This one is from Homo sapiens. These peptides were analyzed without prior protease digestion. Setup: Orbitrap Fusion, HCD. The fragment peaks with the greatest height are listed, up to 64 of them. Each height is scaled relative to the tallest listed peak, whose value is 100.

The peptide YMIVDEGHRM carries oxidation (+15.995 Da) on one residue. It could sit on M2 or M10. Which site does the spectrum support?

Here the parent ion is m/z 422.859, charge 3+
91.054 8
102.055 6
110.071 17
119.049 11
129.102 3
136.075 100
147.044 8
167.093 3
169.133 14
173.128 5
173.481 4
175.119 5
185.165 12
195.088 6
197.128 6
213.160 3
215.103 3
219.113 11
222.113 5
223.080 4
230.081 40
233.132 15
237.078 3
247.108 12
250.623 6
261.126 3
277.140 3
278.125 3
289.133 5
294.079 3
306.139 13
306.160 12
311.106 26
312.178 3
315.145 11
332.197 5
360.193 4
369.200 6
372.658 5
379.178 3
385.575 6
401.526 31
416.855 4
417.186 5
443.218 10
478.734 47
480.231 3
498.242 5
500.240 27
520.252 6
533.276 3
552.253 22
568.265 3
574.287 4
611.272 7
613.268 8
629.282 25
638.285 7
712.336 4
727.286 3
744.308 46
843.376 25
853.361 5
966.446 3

The signal assigned to y8²⁺ at 478.734, y4 at 500.240 and y6 at 744.308 is compatible with M2 and not with M10. The answer is M2, corresponding to YM[Oxidation]IVDEGHRM.

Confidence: secure, 99%
Fragment matches: [(306.160, "y2"), (443.218, "y3"), (222.113, "y3²⁺"), (500.240, "y4"), (250.623, "y4²⁺"), (629.282, "y5"), (315.145, "y5²⁺"), (744.308, "y6"), (372.658, "y6²⁺"), (843.376, "y7"), (478.734, "y8²⁺"), (552.253, "y9²⁺"), (311.106, "b2"), (638.285, "b5"), (289.133, "y2-NH3"), (611.272, "y5-H2O"), (306.139, "y5-H2O²⁺"), (727.286, "y6-NH3"), (520.252, "y9-CH4SO²⁺"), (247.108, "b2-CH4SO"), (360.193, "b3-CH4SO"), (574.287, "b5-CH4SO"), (401.526, "p-CH4SO³⁺"), (416.855, "p-H2O³⁺"), (417.186, "p-NH3³⁺"), (167.093, "internal GH-CO"), (185.165, "internal IV-CO"), (195.088, "internal GH"), (213.160, "internal IV"), (215.103, "internal VD"), (233.132, "internal M[Oxidation]I-CO"), (261.126, "internal M[Oxidation]I"), (480.231, "internal EGHR"), (102.055, "imm E"), (110.071, "imm H"), (136.075, "imm Y")]